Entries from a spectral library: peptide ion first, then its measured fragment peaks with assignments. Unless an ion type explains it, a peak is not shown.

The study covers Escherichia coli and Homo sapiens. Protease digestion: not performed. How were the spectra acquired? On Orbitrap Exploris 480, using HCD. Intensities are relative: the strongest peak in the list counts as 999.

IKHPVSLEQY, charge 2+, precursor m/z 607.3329
110.071	564	imm. H
136.076	730	imm. Y
169.133	149	internal PV-CO
173.129	245	internal SL-CO
182.081	990	y1+
197.128	115	internal PV
201.123	200	internal SL
235.119	187	internal HP
240.098	299	internal EQ-H2O
242.186	393	b2+
258.109	216	internal EQ
284.162	112	internal PVS
292.129	889	y2-H2O+
293.112	999	y2-NH3+
310.139	323	y2+
334.186	147	internal HPV
361.236	317	b3-H2O+
379.245	471	b3+
388.244	123	b7++
422.156	206	y3-NH3+
452.768	263	b8++
508.286	185	b9-NH3++
516.794	214	b9++
526.286	241	internal PVSLE
575.369	339	b5+
644.394	117	b6-H2O+
654.348	175	internal PVSLEQ
662.400	258	b6+
757.479	236	b7-H2O+
775.484	451	b7+
818.396	124	y7-NH3+
835.419	192	y7+
876.532	146	a8+
886.513	360	b8-H2O+
904.525	912	b8+
954.468	160	y8-H2O+
972.484	179	y8+
1014.577	98	b9-H2O+
1032.588	391	b9+
Posterior probability: 0.99

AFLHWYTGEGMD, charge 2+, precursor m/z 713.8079
110.071	367	imm. H
120.081	999	imm. F
136.076	646	imm. Y
159.092	192	imm. W
244.093	95	internal GEG
265.086	66	y2+
469.257	113	b4+
655.335	157	b5+
818.405	118	b6+
901.443	80	b7-H2O+
919.442	102	b7+
976.470	87	b8+
1105.522	66	b9+
1162.537	258	b10+
Posterior probability: 0.99

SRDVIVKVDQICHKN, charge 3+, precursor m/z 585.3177
110.071	728	imm. H
261.156	231	y2+
440.272	143	b8-H2O++
449.281	219	b8++
458.236	169	b4+
501.221	97	y4+
506.792	201	b9++
571.321	617	b5+
579.313	107	p-H2O+++
579.644	283	p-NH3+++
614.311	107	y5+
642.398	246	a6+
670.390	999	b6+
725.341	340	y6-NH3+
742.367	103	y6+
747.398	322	b13++
798.488	333	b7+
857.393	339	y7+
956.455	229	y8+
Posterior probability: 0.99

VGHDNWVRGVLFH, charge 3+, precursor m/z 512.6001
110.072	918	imm. H
120.081	854	imm. F
129.103	999	a2+
156.077	798	y1+
157.097	59	b2+
159.092	118	imm. W
167.094	52	internal GH-CO
195.089	121	internal GH
253.093	46	internal HD
303.146	109	y2+
460.571	245	y11+++
479.578	203	y12+++
482.741	56	b8++
560.787	78	b10++
564.310	66	y9++
612.818	58	y10-H2O++
613.317	59	y10-H2O++ 13C
617.333	86	b11++
621.823	167	y10++
718.866	61	y12++
719.364	61	y12++ 13C
Posterior probability: 0.99

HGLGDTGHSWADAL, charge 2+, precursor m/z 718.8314
110.072	999	imm. H
132.102	63	y1+
143.118	40	internal GL-CO
159.077	44	internal TG
159.092	158	imm. W
167.094	47	a2+
171.114	44	internal GL
187.071	54	internal AD
195.089	302	b2+
203.140	76	y2+
274.120	61	internal SW
290.161	77	b3-H2O+
308.173	75	b3+
388.178	130	b8++
422.689	113	b9-H2O++
431.694	239	b9++
480.221	106	b5+
515.729	100	b10-H2O++
524.734	88	b10++
551.245	85	b11-H2O++
560.251	90	b11++
581.270	40	b6+
608.760	92	b12-H2O++
617.766	519	b12++
620.277	39	b7-H2O+
638.286	95	b7+
644.273	46	b13-H2O++
653.282	132	b13++
709.825	43	p-H2O++
747.354	80	a8+
775.345	113	b8+
844.371	69	b9-H2O+
862.378	104	b9+
1299.602	51	y13+
Posterior probability: 0.99